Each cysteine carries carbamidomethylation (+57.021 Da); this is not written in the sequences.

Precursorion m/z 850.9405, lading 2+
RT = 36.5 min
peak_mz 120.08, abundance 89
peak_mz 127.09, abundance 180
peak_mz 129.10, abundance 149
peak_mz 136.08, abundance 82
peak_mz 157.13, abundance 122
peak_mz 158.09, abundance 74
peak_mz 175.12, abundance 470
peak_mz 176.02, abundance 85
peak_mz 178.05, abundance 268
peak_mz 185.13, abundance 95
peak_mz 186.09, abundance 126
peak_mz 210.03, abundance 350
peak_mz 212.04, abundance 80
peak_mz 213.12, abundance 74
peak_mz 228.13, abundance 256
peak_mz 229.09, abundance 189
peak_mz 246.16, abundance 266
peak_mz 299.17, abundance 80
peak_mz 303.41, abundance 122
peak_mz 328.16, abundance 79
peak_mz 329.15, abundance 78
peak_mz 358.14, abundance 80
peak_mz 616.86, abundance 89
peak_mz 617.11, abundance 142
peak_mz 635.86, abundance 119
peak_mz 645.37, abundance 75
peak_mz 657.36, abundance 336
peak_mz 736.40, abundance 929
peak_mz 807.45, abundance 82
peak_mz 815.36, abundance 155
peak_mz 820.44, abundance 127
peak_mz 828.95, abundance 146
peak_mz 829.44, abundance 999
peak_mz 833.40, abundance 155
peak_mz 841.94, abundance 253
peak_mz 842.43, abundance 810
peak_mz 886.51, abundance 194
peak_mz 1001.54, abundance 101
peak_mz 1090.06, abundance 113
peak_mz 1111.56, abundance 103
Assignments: y1-NH3 158.09 | y1 175.12 | b3 329.15 | y6 645.37 | y13++ 736.40 | b7 815.36 | parent-H2O++ 841.94 | parent-NH3++ 842.43 | y8 886.51 | y9 1001.54
Peptide matches:
1. [Carbamyl]-ADVTNRDQLAQALSR	35%
Observed mass: 1699.866 Da

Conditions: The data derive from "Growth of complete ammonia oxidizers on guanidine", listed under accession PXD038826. Organism of origin: Candidatus Nitrospira inopinata. Proteolysis: trypsin. Fragmentation: HCD; instrument: Q Exactive HF.